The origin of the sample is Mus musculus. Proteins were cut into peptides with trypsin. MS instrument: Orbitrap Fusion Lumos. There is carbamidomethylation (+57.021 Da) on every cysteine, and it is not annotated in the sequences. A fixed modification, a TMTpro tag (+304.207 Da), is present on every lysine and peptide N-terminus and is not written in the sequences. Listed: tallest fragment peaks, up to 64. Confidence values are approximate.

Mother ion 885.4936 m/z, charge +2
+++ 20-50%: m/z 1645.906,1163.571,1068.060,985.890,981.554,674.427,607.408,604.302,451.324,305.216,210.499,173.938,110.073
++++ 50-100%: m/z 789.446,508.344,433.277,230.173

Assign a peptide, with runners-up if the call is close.
QLQDMQDVGK
Conf.: 99%

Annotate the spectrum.
y1	451.324
y2	508.344
y3	607.408
y6	981.554
b1	433.277
b3	674.427
b4	789.446
b7	1163.571
y8-NH3²⁺	604.302
tag ion	305.216

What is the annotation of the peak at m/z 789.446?
Ion: b4. m/z: 789.446. Corresponds to the first 4 residues (QLQD), charge 1+.

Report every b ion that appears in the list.
b1, b3, b4 and b7.